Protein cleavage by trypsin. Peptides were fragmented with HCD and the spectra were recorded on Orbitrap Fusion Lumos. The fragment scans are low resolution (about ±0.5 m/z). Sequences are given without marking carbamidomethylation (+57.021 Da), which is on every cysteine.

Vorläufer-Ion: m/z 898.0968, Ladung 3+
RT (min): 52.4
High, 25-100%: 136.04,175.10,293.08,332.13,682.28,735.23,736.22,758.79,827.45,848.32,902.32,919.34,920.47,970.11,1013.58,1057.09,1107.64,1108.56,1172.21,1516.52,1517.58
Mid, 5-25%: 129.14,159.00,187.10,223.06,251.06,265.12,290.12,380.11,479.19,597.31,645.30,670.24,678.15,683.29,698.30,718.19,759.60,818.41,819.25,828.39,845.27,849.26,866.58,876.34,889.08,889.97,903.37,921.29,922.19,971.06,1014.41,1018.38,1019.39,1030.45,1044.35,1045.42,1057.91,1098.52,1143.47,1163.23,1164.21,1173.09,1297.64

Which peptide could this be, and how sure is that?
VSYETSSVSVHPGQSEVAIGSATEDR
Confidence: 99%
Close rivals: nothing close

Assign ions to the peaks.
[(136.04, "immonium Y"), (159.00, "a2"), (175.10, "y1"), (187.10, "b2"), (290.12, "y2"), (332.13, "b3-18"), (479.19, "b4"), (678.15, "y6"), (682.28, "y13(2+)"), (718.19, "y7-17"), (735.23, "y7"), (736.22, "y7 iso1"), (758.79, "y15(2+)"), (818.41, "y16-18(2+)"), (827.45, "y16(2+)"), (848.32, "y8"), (849.26, "y8 iso1"), (902.32, "y9-17"), (903.37, "y9-17 iso1"), (919.34, "y9"), (920.47, "y18(2+)"), (970.11, "y19(2+)"), (1013.58, "y20(2+)"), (1018.38, "y10"), (1019.39, "y10 iso1"), (1057.09, "y21(2+)"), (1098.52, "y22-18(2+)"), (1107.64, "y22(2+)"), (1172.21, "y23(2+)"), (1516.52, "y15"), (1517.58, "y15 iso1")]

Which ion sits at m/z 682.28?
m/z 682.28: y13(2+), the last 13 residues (QSEVAIGSATEDR), charge 2+.

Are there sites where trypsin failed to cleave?
There are none.

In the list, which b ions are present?
b2 and b4.

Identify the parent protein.
Actin-interacting protein 1 (A0A913X0L7), residues 443 to 468.